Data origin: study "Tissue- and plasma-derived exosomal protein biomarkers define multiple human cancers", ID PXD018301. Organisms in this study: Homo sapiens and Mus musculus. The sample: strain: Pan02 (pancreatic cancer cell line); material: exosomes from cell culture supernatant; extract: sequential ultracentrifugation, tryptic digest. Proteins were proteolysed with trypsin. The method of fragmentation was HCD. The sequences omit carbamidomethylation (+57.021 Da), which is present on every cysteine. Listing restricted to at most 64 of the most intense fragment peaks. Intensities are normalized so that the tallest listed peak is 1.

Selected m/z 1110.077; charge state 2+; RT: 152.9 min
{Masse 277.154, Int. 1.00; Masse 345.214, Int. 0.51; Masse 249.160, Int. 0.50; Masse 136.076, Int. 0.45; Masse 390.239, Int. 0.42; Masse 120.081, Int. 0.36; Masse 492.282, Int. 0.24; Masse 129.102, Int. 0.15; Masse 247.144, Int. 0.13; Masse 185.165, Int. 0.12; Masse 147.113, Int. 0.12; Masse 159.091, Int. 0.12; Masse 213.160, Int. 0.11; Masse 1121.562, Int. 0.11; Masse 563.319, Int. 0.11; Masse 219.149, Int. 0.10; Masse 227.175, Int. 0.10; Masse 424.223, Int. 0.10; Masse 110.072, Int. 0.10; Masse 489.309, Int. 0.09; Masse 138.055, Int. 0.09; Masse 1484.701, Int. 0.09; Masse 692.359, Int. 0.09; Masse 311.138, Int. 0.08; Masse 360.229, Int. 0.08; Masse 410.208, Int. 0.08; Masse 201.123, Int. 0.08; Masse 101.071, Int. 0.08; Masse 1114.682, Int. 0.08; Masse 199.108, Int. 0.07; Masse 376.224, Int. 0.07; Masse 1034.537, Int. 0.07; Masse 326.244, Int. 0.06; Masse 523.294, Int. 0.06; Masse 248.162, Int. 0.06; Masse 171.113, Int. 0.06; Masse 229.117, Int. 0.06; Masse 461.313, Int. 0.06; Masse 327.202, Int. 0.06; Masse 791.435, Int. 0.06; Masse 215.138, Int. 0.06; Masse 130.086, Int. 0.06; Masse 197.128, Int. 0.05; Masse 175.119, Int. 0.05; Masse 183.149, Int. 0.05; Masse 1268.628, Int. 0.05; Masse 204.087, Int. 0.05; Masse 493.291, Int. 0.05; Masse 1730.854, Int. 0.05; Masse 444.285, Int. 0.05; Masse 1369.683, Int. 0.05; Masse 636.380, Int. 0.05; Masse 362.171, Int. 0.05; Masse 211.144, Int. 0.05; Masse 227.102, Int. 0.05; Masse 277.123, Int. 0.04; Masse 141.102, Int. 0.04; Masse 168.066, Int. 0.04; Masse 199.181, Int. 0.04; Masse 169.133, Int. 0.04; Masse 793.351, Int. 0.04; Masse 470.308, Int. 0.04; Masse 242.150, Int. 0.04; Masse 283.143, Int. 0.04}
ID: YLLVFVDTFSGWVEAFPTK
Estimated confidence: 0.99
Elemental formula: C110H155N21O28
Theoretical neutral mass: 2218.1350 Da
Intensity explained: 80%
Bonds covered: 16 of 18
Neutral mass: 2218.139 Da
Residues the ladder does not order: Y1-L2, G11-W12
Matched peaks: 120.081 immonium F | 129.102 y_1-H2O | 130.086 y_1-NH3 | 136.076 immonium Y | 147.113 y_1 | 159.091 immonium W | 171.113 int PT-CO | 185.165 int LV-CO | 199.108 int PT | 199.181 int LL-CO | 201.123 int VE-CO | 213.160 int LV | 219.149 int VF-CO | 227.175 int LL | 229.117 int VE | 247.144 int VF | 248.162 y_2 | 249.160 a_2 | 277.154 b_2 | 326.244 int LLV | 327.202 y_3-H2O | 345.214 y_3 | 360.229 int LVF | 362.171 int FVD | 390.239 b_3 | 461.313 a_4 | 489.309 b_4 | 492.282 y_4 | 563.319 y_5 | 636.380 b_5 | 692.359 y_6 | 791.435 y_7 | 1034.537 y_9 | 1121.562 y_10 | 1268.628 y_11 | 1369.683 y_12 | 1484.701 y_13 | 1730.854 y_15